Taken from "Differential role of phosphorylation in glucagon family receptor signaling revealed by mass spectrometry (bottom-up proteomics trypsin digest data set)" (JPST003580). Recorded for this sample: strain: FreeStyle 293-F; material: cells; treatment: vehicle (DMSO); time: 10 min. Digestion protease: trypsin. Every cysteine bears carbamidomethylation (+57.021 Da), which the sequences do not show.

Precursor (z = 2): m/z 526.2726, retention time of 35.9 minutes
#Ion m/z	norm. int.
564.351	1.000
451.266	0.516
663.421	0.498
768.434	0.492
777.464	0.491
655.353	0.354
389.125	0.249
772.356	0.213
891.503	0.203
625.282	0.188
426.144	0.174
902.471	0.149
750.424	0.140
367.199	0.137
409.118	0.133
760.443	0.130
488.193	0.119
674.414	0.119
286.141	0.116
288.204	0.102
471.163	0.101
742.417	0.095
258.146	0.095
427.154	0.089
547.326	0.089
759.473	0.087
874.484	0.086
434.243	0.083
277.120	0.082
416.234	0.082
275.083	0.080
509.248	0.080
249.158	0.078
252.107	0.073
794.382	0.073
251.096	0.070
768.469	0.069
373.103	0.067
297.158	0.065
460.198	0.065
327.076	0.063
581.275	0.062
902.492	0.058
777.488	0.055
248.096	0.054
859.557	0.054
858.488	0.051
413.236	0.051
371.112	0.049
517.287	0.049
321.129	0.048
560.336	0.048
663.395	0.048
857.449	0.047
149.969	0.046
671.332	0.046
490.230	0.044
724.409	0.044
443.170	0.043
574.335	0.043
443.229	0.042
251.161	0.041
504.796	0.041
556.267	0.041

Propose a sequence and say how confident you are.
CNNVLYIR - high

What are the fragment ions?
275.083 (b2); 288.204 (y2); 371.112 (b3-H2O); 389.125 (b3); 434.243 (y3-NH3); 451.266 (y3); 460.198 (a4); 471.163 (b4-NH3); 488.193 (b4); 547.326 (y4-NH3); 564.351 (y4); 663.421 (y5); 760.443 (y6-NH3); 777.464 (y6); 874.484 (y7-NH3); 891.503 (y7)

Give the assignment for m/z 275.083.
m/z 275.083 = b2; the first 2 residues (CN), charge 1+.

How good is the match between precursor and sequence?
m/z (calc) = 526.2713; error = +2.5 ppm.

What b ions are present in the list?
b2, b3 and b4.

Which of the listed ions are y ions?
y2, y3, y4, y5, y6 and y7.